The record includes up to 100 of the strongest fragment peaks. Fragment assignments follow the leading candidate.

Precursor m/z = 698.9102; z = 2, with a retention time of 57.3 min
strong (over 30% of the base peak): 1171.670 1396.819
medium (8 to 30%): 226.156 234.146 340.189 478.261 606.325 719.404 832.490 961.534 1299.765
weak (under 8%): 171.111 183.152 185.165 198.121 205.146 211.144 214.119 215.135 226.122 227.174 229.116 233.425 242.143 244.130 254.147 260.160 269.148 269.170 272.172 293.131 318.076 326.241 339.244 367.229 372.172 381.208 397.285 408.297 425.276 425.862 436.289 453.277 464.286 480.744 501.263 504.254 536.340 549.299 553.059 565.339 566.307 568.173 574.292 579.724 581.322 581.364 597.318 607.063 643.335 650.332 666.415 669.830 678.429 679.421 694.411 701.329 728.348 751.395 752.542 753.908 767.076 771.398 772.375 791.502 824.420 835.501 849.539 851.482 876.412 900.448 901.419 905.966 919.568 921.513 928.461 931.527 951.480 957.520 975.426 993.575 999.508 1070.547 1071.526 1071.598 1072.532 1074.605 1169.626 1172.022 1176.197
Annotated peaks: 234.146: y2+ +SK, 381.208: y3+ +F, 478.261: y4+ +P, 549.299: y5+ +A, 606.325: y6+ +G, 719.404: y7+ +I, 832.490: y8+ +I, 961.534: y9+ +E, 1074.605: y10+ +I, 1171.670: y11+ +P, 1299.765: y12+ +K, 226.156: b2+ +PK, 436.289: b4+ +PI, 565.339: b5+ +E, 678.429: b6+ +I, 791.502: b7+ +I, 919.568: b9+ +GA, 408.297: a4+, 1396.819: p+, 171.111: int. IG, 211.144: int. PI, 227.174: int. II, 340.189: int. PIE
Top hit: PKPIEIIGAPFSK
Confidence: 99%
Mods: none
Elemental formula: C67H109N15O17
Calculated mass: 1395.8126 Da
Backbone bonds with an ion: 11 of 12
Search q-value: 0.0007
Residues whose order the peaks leave open: S12-K13

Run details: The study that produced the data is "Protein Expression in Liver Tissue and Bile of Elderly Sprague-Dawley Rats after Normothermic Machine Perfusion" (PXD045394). Sampled organism(s): Rattus norvegicus. The study asks how donor age affects liver graft quality during normothermic ex vivo machine perfusion. Livers from 3- and 12-month-old rats were either perfused for 6 hours at 37 °C or kept in static cold storage as reference (6 per group). Liver tissue and bile after perfusion were analysed by label-free proteomics. Digestion was done with trypsin. Data acquired on impact II.